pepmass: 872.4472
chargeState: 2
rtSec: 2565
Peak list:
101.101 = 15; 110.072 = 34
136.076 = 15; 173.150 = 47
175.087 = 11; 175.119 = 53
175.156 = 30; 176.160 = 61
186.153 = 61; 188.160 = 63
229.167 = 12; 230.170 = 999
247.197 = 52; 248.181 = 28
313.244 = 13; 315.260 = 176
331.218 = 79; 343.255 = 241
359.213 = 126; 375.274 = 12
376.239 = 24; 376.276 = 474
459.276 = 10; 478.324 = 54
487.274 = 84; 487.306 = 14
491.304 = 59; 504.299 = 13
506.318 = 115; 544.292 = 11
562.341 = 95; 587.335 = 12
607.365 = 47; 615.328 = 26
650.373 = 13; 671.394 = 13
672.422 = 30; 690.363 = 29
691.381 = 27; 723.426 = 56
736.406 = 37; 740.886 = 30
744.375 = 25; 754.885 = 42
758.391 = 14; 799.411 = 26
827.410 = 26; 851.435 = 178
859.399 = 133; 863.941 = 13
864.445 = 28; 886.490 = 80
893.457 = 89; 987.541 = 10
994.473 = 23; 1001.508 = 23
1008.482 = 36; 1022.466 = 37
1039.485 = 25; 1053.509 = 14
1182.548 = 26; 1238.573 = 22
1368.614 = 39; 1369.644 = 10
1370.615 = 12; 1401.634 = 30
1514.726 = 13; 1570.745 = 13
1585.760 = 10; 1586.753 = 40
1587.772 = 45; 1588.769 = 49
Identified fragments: 376.276 is y1, 491.304 is y2, 562.341 is y3, 691.381 is y4, 893.457 is y5, 1008.482 is y6, 1238.573 is y8, 1401.634 is y9, 343.255 is b1, 506.318 is b2, 607.365 is b3, 736.406 is b4, 851.435 is b5, 1053.509 is b6, 1182.548 is b7, 1368.614 is b9, 315.260 is a1, 478.324 is a2, 863.941 is prec-NH3(2+), 136.076 is Y immonium, 230.170 is tag ion
Assignment: [TMT6plex]-LYTEDW[Oxidation]EADK[TMT6plex]
P(correct): 90%
Modified residues: a TMT 6/10/11-plex tag on the N-terminus, oxidation on W6 and a TMT 6/10/11-plex tag on K10 | Elemental formula: C73[13C]8H120N14[15N]2O26 | Precursor neutral mass: 1742.880 Da

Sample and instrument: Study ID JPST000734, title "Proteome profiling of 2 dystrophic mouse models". In terms of species, the sample is from Mus musculus. Conditions of this sample: strain: C57BL/6 background; material: tibialis anterior muscle; health: mixed: healthy and Duchenne muscular dystrophy models; time: 80 weeks of age; multiplexed genotypes: wild type, mdx, mdx52 (3 mice each); fraction: IEF fraction 16. Protease for the digest: trypsin. Acquisition details: instrument Q Exactive, fragmentation HCD.